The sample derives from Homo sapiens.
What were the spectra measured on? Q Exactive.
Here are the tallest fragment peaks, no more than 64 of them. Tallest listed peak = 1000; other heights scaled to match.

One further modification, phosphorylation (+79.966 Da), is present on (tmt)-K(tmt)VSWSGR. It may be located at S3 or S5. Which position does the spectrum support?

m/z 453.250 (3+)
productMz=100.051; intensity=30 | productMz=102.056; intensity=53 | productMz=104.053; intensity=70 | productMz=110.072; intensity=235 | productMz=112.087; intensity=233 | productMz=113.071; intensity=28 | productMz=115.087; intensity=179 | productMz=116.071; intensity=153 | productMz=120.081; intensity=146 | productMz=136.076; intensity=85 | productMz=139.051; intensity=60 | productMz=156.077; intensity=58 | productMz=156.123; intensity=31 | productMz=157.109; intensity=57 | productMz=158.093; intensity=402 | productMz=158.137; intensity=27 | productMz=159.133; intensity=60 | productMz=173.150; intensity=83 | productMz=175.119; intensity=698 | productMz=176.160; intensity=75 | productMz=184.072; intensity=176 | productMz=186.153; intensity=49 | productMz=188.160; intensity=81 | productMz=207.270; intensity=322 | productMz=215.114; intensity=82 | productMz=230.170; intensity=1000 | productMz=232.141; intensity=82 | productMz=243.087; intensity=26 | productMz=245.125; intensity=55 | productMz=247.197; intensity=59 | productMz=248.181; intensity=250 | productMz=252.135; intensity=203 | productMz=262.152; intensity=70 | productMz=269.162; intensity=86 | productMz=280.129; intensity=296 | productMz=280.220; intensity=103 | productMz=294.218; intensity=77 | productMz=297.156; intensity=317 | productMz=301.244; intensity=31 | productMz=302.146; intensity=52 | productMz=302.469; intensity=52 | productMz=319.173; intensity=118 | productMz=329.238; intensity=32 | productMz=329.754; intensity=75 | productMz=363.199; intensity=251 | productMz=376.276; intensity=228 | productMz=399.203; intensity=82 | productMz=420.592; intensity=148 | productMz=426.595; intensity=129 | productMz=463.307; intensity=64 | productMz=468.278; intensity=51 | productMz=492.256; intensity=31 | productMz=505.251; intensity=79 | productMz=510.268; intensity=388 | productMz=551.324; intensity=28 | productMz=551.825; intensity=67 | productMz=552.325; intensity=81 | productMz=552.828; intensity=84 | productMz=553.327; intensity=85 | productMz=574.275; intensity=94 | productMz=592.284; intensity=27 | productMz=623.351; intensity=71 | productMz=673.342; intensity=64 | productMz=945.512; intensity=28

The residue carrying it is S3: (tmt)-K(tmt)VS(ph)WSGR. Looking at y3 at 319.173 and y4 at 505.251, the match is with S3, not with S5.

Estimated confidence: near certain
Interpreted peaks: {"y1": 175.119, "y2": 232.141, "y3": 319.173, "y4": 505.251, "b1++": 294.218, "y1-H2O": 157.109, "y1-NH3": 158.093, "y2-NH3": 215.114, "y3-NH3": 302.146, "y5-H3PO4": 574.275, "y6-H3PO4": 673.342, "prec-H3PO4+++": 420.592, "immonium R-NH3": 112.087, "tag ion": 230.170}